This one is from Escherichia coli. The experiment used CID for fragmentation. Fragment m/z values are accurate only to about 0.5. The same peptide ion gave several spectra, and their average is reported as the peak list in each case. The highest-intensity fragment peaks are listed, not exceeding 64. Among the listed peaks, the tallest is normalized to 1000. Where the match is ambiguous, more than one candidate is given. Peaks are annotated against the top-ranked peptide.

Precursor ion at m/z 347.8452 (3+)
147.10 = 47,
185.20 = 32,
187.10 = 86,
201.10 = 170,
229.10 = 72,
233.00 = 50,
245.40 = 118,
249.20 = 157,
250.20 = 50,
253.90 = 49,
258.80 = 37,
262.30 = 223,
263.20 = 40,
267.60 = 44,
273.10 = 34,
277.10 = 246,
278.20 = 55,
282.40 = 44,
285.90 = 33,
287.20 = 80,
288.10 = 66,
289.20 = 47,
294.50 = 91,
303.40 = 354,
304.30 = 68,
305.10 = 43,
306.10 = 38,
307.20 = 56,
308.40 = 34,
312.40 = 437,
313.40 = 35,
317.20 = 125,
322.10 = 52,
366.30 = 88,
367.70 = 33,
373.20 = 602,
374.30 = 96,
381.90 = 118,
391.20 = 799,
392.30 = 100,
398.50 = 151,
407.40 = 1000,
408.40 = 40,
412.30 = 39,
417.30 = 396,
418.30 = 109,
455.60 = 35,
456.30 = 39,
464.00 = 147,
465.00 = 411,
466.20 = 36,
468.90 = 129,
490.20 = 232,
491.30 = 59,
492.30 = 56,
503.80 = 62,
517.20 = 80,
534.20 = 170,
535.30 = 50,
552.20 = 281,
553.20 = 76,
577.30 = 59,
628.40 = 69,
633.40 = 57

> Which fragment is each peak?
mz,ion
147.10,y(1) +K
262.30,y(2) +D
391.20,y(3) +E
490.20,y(4) +V
577.30,y(5) +S
407.40,y(7)++ +HV
464.00,y(8)++ +L
229.10,b(2) +DL
366.30,b(3) +H
465.00,b(4) +V
552.20,b(5) +S
277.10,b(5)++
317.20,b(6)-H2O++
381.90,b(7)-H2O++
201.10,a(2)
392.30,y(3) 13C
491.30,y(4) 13C
553.20,b(5) 13C

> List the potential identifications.
DLHVSVEDK
Probability: 99%
Alternatives: none found

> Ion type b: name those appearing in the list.
b2, b3, b4 and b5.

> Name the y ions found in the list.
y1, y2, y3, y4, y5, y7 and y8.

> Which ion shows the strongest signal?
m/z 407.40 is labelled y(7)++, which refers to the last 7 residues (HVSVEDK), charge 2+.

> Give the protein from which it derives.
Probable ATP-dependent transporter SufC (sufC, P77499), residues 6 to 14.